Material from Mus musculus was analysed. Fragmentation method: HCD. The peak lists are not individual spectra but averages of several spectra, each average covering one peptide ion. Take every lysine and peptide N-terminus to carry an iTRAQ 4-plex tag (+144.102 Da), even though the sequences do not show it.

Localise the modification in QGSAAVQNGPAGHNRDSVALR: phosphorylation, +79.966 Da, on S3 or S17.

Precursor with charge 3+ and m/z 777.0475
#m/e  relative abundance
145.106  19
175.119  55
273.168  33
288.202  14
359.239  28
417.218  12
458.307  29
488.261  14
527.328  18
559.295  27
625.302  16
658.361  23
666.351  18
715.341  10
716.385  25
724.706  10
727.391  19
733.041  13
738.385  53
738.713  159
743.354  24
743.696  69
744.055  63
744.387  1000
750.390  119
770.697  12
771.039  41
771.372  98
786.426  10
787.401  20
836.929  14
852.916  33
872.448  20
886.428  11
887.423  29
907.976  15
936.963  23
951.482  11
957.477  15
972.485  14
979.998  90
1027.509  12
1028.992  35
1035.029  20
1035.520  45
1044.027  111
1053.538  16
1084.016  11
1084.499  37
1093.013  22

Localization to S17 is in line with b5 at 559.295, b6 at 658.361 and b16++ at 852.916; localization to S3 is not. The site is S17, that is, QGSAAVQNGPAGHNRDS[+79.9663]VALR.

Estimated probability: 99%
Ions assigned: [(145.106, "cleaved tag"), (175.119, "y1"), (273.168, "b1"), (288.202, "y2"), (359.239, "y3"), (417.218, "b3"), (458.307, "y4"), (488.261, "b4"), (527.328, "y5-H3PO4"), (559.295, "b5"), (625.302, "y5"), (658.361, "b6"), (666.351, "y13-H3PO4++"), (715.341, "y13++"), (744.387, "precursor-H3PO4+++"), (771.039, "precursor-H2O+++"), (771.372, "precursor-NH3+++"), (786.426, "b7"), (787.401, "y15-H3PO4++"), (836.929, "y16-H3PO4++"), (852.916, "b16++"), (872.448, "y17-H3PO4++"), (887.423, "b17-H3PO4++"), (907.976, "y18-H3PO4++"), (936.963, "b18-H3PO4++"), (951.482, "y19-H3PO4++"), (957.477, "b9"), (972.485, "b19-H3PO4++"), (979.998, "y20-H3PO4++"), (1028.992, "y20++")]